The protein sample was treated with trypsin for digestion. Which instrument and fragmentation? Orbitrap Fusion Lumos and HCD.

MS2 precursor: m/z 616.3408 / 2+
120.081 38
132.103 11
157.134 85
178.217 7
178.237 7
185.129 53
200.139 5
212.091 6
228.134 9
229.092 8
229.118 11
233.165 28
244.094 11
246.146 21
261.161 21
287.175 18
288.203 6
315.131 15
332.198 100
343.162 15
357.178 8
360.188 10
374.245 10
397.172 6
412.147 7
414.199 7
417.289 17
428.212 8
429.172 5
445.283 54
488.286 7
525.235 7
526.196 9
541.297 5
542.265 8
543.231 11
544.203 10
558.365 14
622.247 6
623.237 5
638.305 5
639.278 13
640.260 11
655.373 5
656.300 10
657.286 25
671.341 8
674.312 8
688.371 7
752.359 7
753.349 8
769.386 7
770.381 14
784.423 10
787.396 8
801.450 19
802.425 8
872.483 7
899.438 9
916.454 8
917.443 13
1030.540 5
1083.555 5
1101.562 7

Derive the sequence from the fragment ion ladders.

The 2+ precursor ion, m/z 616.3408, has neutral mass 1230.667 Da.

We read the y series from the C-terminus, starting from water plus a proton (19.018):
y1 132.103: +113.085 = L/I
y2 246.146: +114.043 = N
y3 360.188: +114.042 = N
y? 674.312: +314.124 = tentatively Q + W, order unknown
y? 787.396: +113.084 = L/I
Gap between the last y ion and the whole peptide (MH+): 444.28 = an unread stretch

The b-ion series, read from the N-terminus, with a start of 1.007 (one proton):
b2 185.129: +184.122 = tentatively A + L/I, order unknown
b3 332.198: +147.069 = F
b4 445.283: +113.085 = L/I
b5 558.365: +113.082 = L/I
b7 801.450: +243.085 = tentatively D + Q, or E + N, or G + W, order unknown
b8 872.483: +71.033 = A
Difference between MH+ less water and the last b ion: 341.18 = an unread stretch

From these steps alone: (184.122 Da)FLL(243.085 Da)ANNL. Each L may be isoleucine.

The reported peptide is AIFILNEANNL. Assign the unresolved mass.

AI weighs 184.121, for the gap of 184.122.
NE weighs 243.086, for the gap of 243.085.
Peptide mass: 1230.661 Da (calculated).

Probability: 0.99
Matched peaks:
132.103	y1 +L
246.146	y2 +N
360.188	y3 +N
674.312	y6 +NEA
787.396	y7 +L
185.129	b2 +AI
332.198	b3 +F
445.283	b4 +I
558.365	b5 +L
801.450	b7 +NE
872.483	b8 +A
228.134	y2-H2O
229.118	y2-NH3
343.162	y3-NH3
414.199	y4-NH3
542.265	y5-H2O
656.300	y6-H2O
657.286	y6-NH3
769.386	y7-H2O
770.381	y7-NH3
1030.540	y9-NH3
655.373	b6-NH3
784.423	b7-NH3
1083.555	b10-NH3
157.134	a2
417.289	a4
229.092	internal NN
233.165	internal IF-CO
244.094	internal NE
261.161	internal IF
315.131	internal NEA
357.178	internal LNE
374.245	internal IFI
428.212	internal LNEA
429.172	internal NEAN
488.286	internal FILN
120.081	Imm-F